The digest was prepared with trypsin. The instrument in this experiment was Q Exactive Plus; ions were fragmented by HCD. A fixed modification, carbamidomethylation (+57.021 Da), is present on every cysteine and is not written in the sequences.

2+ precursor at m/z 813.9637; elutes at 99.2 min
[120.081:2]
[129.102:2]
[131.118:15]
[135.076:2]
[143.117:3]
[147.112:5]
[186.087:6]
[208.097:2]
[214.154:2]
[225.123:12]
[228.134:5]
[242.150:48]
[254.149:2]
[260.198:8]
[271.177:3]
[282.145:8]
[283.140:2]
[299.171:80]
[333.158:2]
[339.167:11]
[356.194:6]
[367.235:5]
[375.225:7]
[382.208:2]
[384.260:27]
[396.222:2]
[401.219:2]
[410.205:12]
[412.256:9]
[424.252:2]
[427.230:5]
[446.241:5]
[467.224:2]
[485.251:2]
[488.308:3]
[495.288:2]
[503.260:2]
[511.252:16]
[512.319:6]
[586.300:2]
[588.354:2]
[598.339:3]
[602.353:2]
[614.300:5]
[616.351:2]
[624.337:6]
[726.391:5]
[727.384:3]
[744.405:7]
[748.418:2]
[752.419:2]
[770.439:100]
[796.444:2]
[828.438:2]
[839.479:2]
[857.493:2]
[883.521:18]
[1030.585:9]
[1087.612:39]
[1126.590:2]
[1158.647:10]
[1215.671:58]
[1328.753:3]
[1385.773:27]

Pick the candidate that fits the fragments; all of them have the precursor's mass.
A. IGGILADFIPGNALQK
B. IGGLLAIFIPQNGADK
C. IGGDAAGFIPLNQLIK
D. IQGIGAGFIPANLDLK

Best fit: D

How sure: very high, 99%
Fragment matches:
120.081	immonium F
129.102	y1-H2O
147.112	y1
186.087	QG internal
214.154	a2
225.123	b2-NH3
228.134	NL internal
242.150	b2
260.198	y2
271.177	a3
282.145	b3-NH3
283.140	PAN internal
299.171	b3
333.158	GAGF internal
356.194	QGIG internal
375.225	y3
384.260	a4
396.222	IPAN internal
412.256	b4
488.308	y4
511.252	PANLD internal
602.353	y5
624.337	PANLDL internal
726.391	b8-H2O
727.384	b8-NH3
744.405	b8
748.418	y15-H2O^2
752.419	y7-H2O
770.439	y7
839.479	b9-H2O
857.493	b9
883.521	y8
1030.585	y9
1087.612	y10
1158.647	y11
1215.671	y12
1328.753	y13
1385.773	y14